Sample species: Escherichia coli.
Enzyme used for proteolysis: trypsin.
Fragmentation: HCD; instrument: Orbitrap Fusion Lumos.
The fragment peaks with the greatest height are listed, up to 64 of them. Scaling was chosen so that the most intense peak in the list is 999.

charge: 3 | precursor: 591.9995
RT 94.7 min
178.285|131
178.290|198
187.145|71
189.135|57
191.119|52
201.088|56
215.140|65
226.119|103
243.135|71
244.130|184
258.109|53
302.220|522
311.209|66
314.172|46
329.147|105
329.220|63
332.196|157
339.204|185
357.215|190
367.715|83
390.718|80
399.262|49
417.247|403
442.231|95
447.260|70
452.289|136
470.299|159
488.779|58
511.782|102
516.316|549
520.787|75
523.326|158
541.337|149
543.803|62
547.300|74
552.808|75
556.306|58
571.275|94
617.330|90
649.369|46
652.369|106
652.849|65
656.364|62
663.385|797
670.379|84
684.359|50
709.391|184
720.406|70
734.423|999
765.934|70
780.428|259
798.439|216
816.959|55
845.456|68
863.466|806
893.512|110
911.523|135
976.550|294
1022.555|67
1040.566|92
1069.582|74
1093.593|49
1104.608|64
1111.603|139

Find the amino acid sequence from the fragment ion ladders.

Precursor record: m/z 591.9995 | charge 3+ | neutral mass 1772.977 Da.

y series, read from the C-terminus, beginning at water plus a proton (19.018):
y? 189.135: +170.117 = a gap, perhaps A + V, or G + L/I
y? 302.220: +113.085 = L/I
y? 417.247: +115.027 = D
y? 516.316: +99.069 = V
y? 663.385: +147.069 = F
y? 734.423: +71.038 = A
y? 863.466: +129.043 = E
y? 976.550: +113.084 = L/I
y? 1104.608: +128.058 = Q
Last y ion to MH+: 669.38 = a stretch of undetermined residues

The b-ion series, read from the N-terminus, with a start of 1.007 (one proton):
b? 244.130: +243.123 = a gap, perhaps D + K, or R + S
b? 357.215: +113.085 = L/I
b? 470.299: +113.084 = L/I
b? 541.337: +71.038 = A
b? 670.379: +129.042 = E
b? 798.439: +128.060 = Q
b? 911.523: +113.084 = L/I
b? 1040.566: +129.043 = E
b? 1111.603: +71.037 = A

Reading, N- to C-terminus: <243.123>LLAEQLEAFVDL<170.117> (unresolved stretches are given as masses). Mass does not tell L from I, so L stands for either.

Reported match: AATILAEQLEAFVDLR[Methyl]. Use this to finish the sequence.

AAT accounts for the 243.123 gap (calc. 243.122).
R[Methyl] accounts for the 170.117 gap (calc. 170.117).
Whole peptide: calculated 1772.967 Da, measured 1772.977.

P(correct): 85%
Peak annotations: 187.145 TI-CO internal, 189.135 y1+, 201.088 AE internal, 215.140 TI internal, 226.119 b3-H2O+, 243.135 LE internal, 244.130 b3+, 258.109 EQ internal, 302.220 y2+, 314.172 LAE internal, 329.147 AEQ internal, 329.220 a4+, 332.196 y5++, 339.204 b4-H2O+, 357.215 b4+, 367.715 y6++, 399.262 ATIL internal, 417.247 y3+, 442.231 LAEQ internal, 452.289 b5-H2O+, 470.299 b5+, 488.779 y8++, 516.316 y4+, 523.326 b6-H2O+, 541.337 b6+, 543.803 y9-H2O++, 552.808 y9++, 617.330 y10++, 652.369 b7-H2O+, 652.849 y11++, 663.385 y5+, 670.379 b7+, 709.391 y12++, 734.423 y6+, 765.934 y13++, 780.428 b8-H2O+, 798.439 b8+, 845.456 y7-H2O+, 863.466 y7+, 893.512 b9-H2O+, 911.523 b9+, 976.550 y8+, 1022.555 b10-H2O+, 1040.566 b10+, 1093.593 b11-H2O+, 1104.608 y9+, 1111.603 b11+